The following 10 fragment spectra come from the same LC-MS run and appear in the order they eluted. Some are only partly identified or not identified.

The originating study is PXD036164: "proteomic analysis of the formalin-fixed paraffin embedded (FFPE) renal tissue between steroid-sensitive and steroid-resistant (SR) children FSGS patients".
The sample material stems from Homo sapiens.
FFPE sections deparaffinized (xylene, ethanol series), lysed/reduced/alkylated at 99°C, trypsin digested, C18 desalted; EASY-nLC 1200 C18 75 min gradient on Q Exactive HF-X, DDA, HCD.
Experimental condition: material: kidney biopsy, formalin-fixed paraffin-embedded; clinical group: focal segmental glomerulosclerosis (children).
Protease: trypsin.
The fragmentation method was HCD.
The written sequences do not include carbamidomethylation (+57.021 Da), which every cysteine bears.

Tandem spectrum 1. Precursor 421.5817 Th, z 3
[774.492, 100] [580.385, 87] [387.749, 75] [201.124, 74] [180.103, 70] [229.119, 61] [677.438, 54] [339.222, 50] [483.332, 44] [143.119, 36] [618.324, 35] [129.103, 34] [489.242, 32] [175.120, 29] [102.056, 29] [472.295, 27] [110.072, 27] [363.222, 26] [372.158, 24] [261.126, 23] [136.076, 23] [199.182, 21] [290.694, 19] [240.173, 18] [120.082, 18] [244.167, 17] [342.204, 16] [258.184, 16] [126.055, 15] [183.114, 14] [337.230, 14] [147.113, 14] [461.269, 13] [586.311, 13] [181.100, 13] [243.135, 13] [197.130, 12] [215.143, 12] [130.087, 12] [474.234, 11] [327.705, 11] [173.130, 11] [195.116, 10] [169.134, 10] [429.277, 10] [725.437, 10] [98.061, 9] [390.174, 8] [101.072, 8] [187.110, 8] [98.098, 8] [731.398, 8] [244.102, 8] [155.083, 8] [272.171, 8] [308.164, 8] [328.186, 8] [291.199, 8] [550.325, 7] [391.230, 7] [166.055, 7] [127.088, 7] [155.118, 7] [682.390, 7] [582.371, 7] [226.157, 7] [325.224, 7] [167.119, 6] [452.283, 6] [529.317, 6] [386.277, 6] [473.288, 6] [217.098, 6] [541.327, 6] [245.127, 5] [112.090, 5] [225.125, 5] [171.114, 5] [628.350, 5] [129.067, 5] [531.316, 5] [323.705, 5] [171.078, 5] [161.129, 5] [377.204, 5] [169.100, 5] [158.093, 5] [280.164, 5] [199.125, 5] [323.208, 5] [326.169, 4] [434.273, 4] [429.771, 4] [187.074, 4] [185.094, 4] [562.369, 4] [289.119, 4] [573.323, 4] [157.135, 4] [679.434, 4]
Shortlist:
1. VEIM(+15.99)PPPPK(+14.02)PK [0.85]
Explained intensity: 52%
Cleavages seen: 9 of 10
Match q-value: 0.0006
Organism: Homo sapiens
Order taken from the database: V1-E2
Fragment annotation: y7 = 774.492; y5 = 580.385; y7 2+ = 387.749; a2 = 201.124; b2 = 229.119; y6 = 677.438; y6 2+ = 339.222; y4 = 483.332; y1-H2O = 129.103; b4 = 489.242; imm. E = 102.056; int. EIM(+15.99)-H2O = 372.158; int. IM(+15.99) = 261.126; y5 2+ = 290.694; int. PK(+14.02) = 240.173; y2 = 244.167; b3 = 342.204; y1 = 147.113; y8 2+ = 461.269; int. EI = 243.135; y1-NH3 = 130.087; int. EIM(+15.99) = 390.174; y2-H2O = 226.157; y3 = 386.277; int. EI-H2O = 225.125; y10-H2O 2+ = 573.323

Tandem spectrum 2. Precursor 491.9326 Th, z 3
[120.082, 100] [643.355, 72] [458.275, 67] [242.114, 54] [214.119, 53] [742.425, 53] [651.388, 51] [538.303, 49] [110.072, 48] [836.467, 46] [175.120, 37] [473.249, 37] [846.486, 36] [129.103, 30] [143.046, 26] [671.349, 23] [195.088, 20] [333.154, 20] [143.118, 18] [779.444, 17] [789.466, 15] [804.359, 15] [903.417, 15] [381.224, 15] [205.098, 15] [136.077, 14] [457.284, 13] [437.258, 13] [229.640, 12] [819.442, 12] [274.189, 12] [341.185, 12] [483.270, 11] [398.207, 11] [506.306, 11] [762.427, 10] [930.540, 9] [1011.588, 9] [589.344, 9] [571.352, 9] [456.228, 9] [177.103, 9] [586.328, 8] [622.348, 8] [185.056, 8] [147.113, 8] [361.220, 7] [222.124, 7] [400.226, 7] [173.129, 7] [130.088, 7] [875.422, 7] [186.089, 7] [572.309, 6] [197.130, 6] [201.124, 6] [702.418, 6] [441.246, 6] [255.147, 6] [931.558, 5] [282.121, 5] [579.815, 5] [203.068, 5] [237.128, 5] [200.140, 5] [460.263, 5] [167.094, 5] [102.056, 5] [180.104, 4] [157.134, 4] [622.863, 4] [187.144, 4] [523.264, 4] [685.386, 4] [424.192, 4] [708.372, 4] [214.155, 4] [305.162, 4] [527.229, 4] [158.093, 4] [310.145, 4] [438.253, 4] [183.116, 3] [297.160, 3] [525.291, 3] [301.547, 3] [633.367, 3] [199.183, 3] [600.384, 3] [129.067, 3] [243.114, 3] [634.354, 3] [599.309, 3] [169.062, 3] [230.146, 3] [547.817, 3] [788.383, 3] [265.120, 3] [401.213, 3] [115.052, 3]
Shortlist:
1. DDNGK(+14.02)PYVLPSVR [0.55]
2. D(+14.02)DNGKPYVLPSVR [0.15]
3. DD(+14.02)NGKPYVLPSVR [0.15]
Positional isomers that this scan does not fully resolve.
Organism: Homo sapiens
Fragment annotation, taking the likeliest candidate: y4 = 458.275; y1 = 175.120; y12-NH3 2+ = 671.349; b7 = 804.359; b8 = 903.417; imm. Y = 136.077; y4 2+ = 229.640; y2 = 274.189; y8 = 930.540; y5 = 571.352; y3 = 361.220; a8 = 875.422; y4-NH3 = 441.246; a2 = 203.068; y1-NH3 = 158.093

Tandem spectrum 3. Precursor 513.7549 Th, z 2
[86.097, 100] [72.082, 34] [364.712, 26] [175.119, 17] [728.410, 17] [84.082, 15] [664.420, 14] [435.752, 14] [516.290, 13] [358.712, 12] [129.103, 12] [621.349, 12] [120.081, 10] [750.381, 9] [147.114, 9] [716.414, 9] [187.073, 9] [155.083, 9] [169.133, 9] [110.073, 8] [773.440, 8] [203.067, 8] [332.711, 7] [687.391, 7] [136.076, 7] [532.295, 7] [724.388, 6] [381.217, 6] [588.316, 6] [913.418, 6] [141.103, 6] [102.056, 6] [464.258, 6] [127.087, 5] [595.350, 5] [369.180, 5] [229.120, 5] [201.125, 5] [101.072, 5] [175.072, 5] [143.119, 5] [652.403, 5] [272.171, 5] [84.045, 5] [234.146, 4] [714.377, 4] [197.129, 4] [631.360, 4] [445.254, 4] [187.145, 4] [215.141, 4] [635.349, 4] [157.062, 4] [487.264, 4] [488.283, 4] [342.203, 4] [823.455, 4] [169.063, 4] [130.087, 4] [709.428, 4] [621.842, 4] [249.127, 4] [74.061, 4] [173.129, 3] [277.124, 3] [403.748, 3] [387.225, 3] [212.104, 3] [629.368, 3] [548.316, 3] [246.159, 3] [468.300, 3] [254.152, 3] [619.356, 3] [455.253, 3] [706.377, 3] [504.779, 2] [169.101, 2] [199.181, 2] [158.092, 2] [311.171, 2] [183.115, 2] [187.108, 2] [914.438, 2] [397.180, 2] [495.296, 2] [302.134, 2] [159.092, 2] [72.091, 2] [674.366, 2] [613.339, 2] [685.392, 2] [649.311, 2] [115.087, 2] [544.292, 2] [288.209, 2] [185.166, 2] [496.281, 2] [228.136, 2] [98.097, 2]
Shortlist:
1. LM(+31.99)DFAIER [0.70]
Fragment annotation: imm. L/I = 86.097; y1 = 175.119; imm. F = 120.081; y6 = 750.381; y7 = 913.418; imm. E = 102.056; imm. E-H2O = 84.045; y5 = 635.349; y4 = 488.283; a2 = 249.127; b2 = 277.124; y1-NH3 = 158.092

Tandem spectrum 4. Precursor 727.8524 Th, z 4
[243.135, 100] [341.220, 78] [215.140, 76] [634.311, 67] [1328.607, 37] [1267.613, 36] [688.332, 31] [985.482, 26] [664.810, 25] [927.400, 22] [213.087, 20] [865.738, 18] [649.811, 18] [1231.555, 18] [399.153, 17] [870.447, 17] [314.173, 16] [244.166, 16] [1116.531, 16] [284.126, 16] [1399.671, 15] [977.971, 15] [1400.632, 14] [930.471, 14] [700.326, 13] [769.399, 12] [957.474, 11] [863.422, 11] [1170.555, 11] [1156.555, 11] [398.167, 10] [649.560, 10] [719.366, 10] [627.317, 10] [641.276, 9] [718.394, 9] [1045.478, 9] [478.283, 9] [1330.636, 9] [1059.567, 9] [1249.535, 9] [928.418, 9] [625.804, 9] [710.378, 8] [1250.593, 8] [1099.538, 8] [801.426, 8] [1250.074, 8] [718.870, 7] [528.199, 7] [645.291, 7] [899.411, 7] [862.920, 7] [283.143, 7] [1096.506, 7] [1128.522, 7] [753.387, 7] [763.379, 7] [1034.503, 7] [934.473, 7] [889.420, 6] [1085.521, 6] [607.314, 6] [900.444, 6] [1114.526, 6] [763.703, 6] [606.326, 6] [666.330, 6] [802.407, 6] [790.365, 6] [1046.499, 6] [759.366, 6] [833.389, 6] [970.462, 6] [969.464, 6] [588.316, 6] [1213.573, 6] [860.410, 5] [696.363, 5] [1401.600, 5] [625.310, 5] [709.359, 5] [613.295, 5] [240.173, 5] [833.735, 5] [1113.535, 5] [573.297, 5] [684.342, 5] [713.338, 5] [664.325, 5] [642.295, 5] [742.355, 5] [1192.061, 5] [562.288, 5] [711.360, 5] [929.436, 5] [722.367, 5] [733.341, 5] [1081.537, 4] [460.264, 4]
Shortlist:
1. LEAPDADELPK(+14.02)GEFDPGQDTYQHPPK [0.55]
2. LEAPDADELPKGE(+14.02)FDPGQDTYQHPPK [0.20]
3. LEAPDADELPKGEFD(+14.02)PGQDTYQHPPK [0.15]
Positional isomers that this scan does not fully resolve.
Organism: Homo sapiens
Fragment annotation, taking the likeliest candidate: b2 = 243.135; y3 = 341.220; a2 = 215.140; y11 2+ = 634.311; y11 = 1267.613; int. PK(+14.02)GEFD = 688.332; y8 = 985.482; int. PD = 213.087; y23 3+ = 865.738; y23 4+ isotope = 649.811; int. PDAD = 399.153; y7 = 870.447; b3 = 314.173; y2 = 244.166; int. APD = 284.126; y17 2+ = 977.971; y6 = 769.399; y10 = 1170.555; y20 2+ = 1156.555; int. DPGQ = 398.167; y23 4+ = 649.560; int. PDADEL = 641.276; y4 = 478.283; y11-NH3 = 1250.593; int. PGQ = 283.143; y9-NH3 = 1096.506; y18 2+ = 1034.503; y24 3+ = 889.420; y5 = 606.326; y22 3+ = 833.389; y17-NH3 2+ = 969.464; y11-H2O 2+ = 625.310; int. PK(+14.02) = 240.173; y9 = 1113.535; y21 2+ = 1192.061; y16 2+ = 929.436

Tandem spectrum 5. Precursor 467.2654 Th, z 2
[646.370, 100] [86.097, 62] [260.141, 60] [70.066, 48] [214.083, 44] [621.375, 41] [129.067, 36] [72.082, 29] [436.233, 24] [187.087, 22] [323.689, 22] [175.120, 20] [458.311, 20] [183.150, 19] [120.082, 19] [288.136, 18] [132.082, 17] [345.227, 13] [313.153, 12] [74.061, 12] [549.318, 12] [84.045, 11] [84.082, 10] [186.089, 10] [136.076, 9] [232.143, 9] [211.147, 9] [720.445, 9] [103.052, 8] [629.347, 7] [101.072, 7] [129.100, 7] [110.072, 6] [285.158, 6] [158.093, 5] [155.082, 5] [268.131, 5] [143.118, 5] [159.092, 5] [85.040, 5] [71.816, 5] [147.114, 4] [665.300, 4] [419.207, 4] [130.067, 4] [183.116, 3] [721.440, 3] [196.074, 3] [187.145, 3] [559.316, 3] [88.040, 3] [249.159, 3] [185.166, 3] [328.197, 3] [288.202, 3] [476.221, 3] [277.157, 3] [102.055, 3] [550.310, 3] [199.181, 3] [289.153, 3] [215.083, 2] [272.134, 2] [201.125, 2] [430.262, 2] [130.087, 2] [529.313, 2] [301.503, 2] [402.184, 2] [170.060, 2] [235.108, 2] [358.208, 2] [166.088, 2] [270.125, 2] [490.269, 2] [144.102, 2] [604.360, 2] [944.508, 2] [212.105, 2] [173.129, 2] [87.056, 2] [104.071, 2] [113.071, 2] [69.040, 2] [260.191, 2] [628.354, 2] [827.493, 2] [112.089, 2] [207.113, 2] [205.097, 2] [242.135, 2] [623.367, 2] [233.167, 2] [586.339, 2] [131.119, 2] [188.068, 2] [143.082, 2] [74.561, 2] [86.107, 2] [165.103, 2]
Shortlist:
1. (+27.99)-GQVYILGR [0.90]
Explained intensity: 34%
Cleavages seen: 6 of 7
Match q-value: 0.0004
Organism: Homo sapiens
Order taken from the database: G1-Q2
Fragment annotation: imm. L/I = 86.097; b2 = 214.083; y5 = 621.375; imm. V = 72.082; y1 = 175.120; y4 = 458.311; y3 = 345.227; b3 = 313.153; imm. Q-NH3 = 84.045; a2 = 186.089; imm. Y = 136.076; y2 = 232.143; y6 = 720.445; imm. Q = 101.072; a3 = 285.158; y1-NH3 = 158.093; b2-H2O = 196.074; y3-NH3 = 328.197; b4 = 476.221; imm. R-NH3 = 112.089

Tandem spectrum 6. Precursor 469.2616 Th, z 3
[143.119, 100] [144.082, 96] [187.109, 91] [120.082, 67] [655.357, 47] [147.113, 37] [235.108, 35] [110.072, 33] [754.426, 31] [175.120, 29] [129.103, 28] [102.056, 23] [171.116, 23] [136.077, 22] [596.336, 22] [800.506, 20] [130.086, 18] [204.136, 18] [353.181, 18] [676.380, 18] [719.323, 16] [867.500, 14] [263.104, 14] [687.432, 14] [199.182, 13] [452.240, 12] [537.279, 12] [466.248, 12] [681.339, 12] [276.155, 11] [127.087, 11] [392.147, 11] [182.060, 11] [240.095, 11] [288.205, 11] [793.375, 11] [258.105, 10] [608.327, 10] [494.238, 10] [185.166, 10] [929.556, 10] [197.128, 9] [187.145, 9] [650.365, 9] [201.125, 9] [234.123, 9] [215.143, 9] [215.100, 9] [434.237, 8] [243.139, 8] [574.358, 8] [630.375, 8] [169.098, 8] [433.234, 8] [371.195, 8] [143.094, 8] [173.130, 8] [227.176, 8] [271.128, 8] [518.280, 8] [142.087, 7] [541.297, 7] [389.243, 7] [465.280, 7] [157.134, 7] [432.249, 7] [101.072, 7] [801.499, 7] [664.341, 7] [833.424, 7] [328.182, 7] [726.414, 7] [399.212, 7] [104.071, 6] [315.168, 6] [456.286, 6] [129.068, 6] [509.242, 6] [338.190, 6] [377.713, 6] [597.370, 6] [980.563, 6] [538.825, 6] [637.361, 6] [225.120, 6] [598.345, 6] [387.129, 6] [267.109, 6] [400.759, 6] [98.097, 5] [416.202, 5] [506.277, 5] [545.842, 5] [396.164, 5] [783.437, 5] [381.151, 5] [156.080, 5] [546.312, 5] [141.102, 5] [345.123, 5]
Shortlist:
1. DVDFELIK(+14.02)VEGK [0.90]
Explained intensity: 29%
Cleavages seen: 9 of 11
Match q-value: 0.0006
Organism: Homo sapiens
Order taken from the database: D1-V2, V9-E10
Fragment annotation: a2 = 187.109; imm. F = 120.082; y1 = 147.113; y1-H2O = 129.103; imm. E = 102.056; y10 2+ = 596.336; y1-NH3 = 130.086; y2 = 204.136; b6 = 719.323; y6 = 687.432; int. DFE = 392.147; y8 = 929.556; b2 = 215.100; y5 = 574.358; y8 2+ = 465.280; y4 = 432.249; y3-H2O = 315.168; y8-H2O 2+ = 456.286; y9 2+ = 538.825; y11-NH3 2+ = 637.361; y7 2+ = 400.759

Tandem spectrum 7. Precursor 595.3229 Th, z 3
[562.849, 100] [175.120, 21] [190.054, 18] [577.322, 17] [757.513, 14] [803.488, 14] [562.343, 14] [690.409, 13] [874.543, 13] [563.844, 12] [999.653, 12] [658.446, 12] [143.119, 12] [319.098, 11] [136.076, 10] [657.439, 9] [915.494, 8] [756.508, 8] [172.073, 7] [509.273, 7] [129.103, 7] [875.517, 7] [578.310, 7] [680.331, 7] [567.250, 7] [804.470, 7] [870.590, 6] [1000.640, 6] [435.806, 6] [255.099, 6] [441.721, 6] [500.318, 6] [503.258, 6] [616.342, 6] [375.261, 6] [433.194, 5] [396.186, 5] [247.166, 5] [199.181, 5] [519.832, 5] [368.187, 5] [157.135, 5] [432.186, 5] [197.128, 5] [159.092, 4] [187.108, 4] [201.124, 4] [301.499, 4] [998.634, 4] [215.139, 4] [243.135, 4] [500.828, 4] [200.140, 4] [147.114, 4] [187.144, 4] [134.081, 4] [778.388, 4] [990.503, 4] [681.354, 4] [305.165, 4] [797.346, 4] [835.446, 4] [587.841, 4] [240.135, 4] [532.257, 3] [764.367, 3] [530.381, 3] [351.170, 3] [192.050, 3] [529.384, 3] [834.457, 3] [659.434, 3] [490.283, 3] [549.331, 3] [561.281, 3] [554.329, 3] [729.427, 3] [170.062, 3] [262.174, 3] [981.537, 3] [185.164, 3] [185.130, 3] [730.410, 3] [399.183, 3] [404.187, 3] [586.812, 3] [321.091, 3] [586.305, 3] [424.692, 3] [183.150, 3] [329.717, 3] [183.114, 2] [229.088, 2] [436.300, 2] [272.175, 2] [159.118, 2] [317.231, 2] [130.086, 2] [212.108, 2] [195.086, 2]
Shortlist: no peptide assigned

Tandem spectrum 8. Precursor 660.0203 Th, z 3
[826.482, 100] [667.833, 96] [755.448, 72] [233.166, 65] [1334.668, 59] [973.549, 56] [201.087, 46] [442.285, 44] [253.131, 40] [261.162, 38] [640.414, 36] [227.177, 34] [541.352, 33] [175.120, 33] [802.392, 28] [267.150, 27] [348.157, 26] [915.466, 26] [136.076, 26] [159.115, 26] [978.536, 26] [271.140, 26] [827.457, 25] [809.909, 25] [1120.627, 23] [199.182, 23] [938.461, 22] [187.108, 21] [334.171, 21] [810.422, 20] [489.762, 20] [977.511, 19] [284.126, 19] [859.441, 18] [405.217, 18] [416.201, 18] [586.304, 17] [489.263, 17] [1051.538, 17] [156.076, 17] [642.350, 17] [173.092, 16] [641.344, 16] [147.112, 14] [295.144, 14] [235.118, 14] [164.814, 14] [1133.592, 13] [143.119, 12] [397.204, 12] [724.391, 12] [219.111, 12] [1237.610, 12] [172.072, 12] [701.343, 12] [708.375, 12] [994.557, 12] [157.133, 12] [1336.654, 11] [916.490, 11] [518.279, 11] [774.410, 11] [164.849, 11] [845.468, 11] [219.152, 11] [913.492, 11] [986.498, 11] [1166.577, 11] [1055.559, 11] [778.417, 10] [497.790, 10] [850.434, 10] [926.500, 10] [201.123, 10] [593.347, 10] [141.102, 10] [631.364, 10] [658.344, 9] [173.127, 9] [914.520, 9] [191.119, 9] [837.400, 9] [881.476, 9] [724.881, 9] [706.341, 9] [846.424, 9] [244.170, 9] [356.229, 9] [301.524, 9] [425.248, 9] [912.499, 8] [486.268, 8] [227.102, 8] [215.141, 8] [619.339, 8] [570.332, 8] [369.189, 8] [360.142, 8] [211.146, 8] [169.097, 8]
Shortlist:
1. LFVGNLPADITEDEFK(+14.02)R [0.65]
2. LFVGNLPADITEDE(+14.02)FKR [0.25]
Positional isomers that this scan does not fully resolve.
Organism: Homo sapiens
Fragment annotation, taking the likeliest candidate: y11 2+ = 667.833; a2 = 233.166; y11 = 1334.668; b2 = 261.162; y1 = 175.120; int. VGN = 271.140; y14 2+ = 809.909; y7 = 938.461; int. PAD = 284.126; y15 2+ = 859.441; y8 = 1051.538; b7-NH3 = 724.391; y10 = 1237.610; y5 = 708.375; y9 = 1166.577; y15-H2O 2+ = 850.434; y4 = 593.347; y6 = 837.400

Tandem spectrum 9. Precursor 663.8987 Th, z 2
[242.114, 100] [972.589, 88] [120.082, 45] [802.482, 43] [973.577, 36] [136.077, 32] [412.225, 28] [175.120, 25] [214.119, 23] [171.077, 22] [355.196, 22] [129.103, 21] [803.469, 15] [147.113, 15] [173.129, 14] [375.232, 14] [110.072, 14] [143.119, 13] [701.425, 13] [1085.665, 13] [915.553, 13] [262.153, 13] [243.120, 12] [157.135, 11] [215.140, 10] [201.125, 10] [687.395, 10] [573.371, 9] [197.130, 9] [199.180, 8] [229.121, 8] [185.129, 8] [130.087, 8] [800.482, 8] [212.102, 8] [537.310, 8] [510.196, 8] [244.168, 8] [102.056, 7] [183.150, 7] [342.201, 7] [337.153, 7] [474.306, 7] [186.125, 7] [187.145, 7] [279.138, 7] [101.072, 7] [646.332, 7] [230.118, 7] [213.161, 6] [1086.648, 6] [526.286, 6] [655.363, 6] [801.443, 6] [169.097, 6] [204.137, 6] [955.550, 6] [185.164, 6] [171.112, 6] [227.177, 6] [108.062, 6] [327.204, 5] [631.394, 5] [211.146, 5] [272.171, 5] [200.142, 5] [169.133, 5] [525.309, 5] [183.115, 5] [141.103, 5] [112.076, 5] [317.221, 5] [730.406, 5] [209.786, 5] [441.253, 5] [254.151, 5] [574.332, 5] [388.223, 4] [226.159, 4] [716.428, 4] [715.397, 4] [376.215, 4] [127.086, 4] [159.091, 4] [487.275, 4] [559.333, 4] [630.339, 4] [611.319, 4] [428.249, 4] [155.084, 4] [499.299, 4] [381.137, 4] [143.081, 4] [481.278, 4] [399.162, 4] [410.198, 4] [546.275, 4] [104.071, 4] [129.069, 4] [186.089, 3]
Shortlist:
1. (+27.99)-AAAIGITQVVISR [0.90]
Explained intensity: 52%
Cleavages seen: 11 of 12
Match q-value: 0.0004
Organism: Homo sapiens
Order taken from the database: A1-A2
Fragment annotation: b3 = 242.114; y9 = 972.589; y7 = 802.482; b5 = 412.225; y1 = 175.120; a3 = 214.119; b2 = 171.077; b4 = 355.196; int. IS-CO = 173.129; y3 = 375.232; int. IG-CO = 143.119; y6 = 701.425; y10 = 1085.665; y8 = 915.553; y2 = 262.153; int. AI-CO = 157.135; int. IT = 215.140; int. IS = 201.125; y5 = 573.371; int. IT-H2O = 197.130; int. AI = 185.129; y4 = 474.306; int. IT-CO = 187.145; imm. Q = 101.072; int. VI = 213.161; y9-NH3 = 955.550; int. VI-CO = 185.164; int. IG = 171.112; a4 = 327.204; b6 = 525.309; int. IS-H2O = 183.115; a2 = 143.081

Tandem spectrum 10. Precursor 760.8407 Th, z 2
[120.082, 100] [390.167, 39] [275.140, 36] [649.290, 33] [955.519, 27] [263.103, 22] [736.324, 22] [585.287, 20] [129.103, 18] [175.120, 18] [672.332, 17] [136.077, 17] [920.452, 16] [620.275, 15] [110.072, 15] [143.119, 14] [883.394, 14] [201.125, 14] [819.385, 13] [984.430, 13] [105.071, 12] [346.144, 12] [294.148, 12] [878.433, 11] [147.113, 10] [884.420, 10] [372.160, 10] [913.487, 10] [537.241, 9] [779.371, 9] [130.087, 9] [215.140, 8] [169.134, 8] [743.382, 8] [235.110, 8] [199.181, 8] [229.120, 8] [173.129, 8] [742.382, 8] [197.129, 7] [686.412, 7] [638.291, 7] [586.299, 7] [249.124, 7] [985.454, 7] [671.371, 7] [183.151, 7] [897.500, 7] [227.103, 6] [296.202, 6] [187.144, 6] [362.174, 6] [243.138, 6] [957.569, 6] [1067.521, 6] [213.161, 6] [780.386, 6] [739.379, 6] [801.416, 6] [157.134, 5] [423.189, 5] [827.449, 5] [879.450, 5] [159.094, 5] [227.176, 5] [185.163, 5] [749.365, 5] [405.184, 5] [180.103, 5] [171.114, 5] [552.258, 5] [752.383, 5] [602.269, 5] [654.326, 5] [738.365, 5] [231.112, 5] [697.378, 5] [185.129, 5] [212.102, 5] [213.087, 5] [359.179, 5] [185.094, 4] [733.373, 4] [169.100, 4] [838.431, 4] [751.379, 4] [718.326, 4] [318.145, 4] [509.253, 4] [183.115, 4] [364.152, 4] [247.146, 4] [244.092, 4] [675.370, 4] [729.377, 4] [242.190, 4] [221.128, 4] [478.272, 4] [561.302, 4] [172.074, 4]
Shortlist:
1. (+27.99)-VFDFTFSPEEM(+15.99)K [0.90]
Explained intensity: 41%
Cleavages seen: 9 of 11
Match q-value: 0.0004
Organism: Homo sapiens
Order taken from the database: V1-F2, P8-E9
Fragment annotation: imm. F = 120.082; b3 = 390.167; b2 = 275.140; y5 = 649.290; y6 = 736.324; y5-CH4SO = 585.287; y1-H2O = 129.103; b5-H2O = 620.275; y7 = 883.394; y8 = 984.430; int. DFT-H2O = 346.144; y2 = 294.148; y1 = 147.113; b3-H2O = 372.160; b4 = 537.241; y1-NH3 = 130.087; b5 = 638.291; a3 = 362.174; y3 = 423.189; y3-H2O = 405.184; int. DFT = 364.152; a2 = 247.146